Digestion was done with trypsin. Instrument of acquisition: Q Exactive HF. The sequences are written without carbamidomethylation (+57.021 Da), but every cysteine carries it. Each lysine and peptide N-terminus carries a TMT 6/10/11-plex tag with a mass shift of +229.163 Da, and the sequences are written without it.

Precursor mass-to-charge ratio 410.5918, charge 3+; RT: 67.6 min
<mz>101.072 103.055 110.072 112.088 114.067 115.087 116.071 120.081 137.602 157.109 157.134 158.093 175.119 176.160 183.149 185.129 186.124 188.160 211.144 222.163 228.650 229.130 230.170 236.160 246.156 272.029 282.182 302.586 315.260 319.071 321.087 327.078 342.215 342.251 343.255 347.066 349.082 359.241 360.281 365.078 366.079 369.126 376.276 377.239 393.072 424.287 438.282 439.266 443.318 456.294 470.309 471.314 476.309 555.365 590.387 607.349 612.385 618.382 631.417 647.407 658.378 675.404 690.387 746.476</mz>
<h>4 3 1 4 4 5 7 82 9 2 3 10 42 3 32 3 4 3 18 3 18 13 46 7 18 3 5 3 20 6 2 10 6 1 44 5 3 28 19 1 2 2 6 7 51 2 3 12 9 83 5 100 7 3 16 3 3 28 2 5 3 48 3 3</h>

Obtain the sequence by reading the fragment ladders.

Taking the precursor at m/z 410.5918 with its charge of 3+, we get a neutral mass of 1228.754 Da.

With water plus a proton (19.018) as the starting point, the y ladder from the C-terminus reads:
y1 175.119: +156.101 = R
y2 246.156: +71.037 = A
y3 359.241: +113.085 = L/I
y4 456.294: +97.053 = P
y5 555.365: +99.071 = V
y6 612.385: +57.020 = G
From the last y ion up to MH+: 617.38 = a gap, not read here

Reading the b ions from the N-terminus, with a proton (1.007) as the start:
b1 343.255: +342.248 = L/I with the terminal +229.16
b2 471.314: +128.059 = Q
b3 618.382: +147.068 = F
b4 675.404: +57.022 = G

matched_peptide = IQFGVPLAR; calculated_mass = 1228.749 Da. Telling L from I takes more than these masses.

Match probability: 99%
Ion assignments:
imm(Q): 101.072
imm(R-NH3): 112.088
imm(F): 120.081
y1-H2O: 157.109
internal LA-CO: 157.134
y1-NH3: 158.093
y1: 175.119
internal PL-CO: 183.149
internal LA: 185.129
internal PL: 211.144
y4 2+: 228.650
y2-NH3: 229.130
whole tag: 230.170
y2: 246.156
internal PLA: 282.182
a1: 315.260
y3-NH3: 342.215
b1: 343.255
y3: 359.241
y4-H2O: 438.282
y4-NH3: 439.266
a2: 443.318
y4: 456.294
b2: 471.314
y5: 555.365
a3: 590.387
y6: 612.385
b3: 618.382
a4: 647.407
b4-NH3: 658.378
b4: 675.404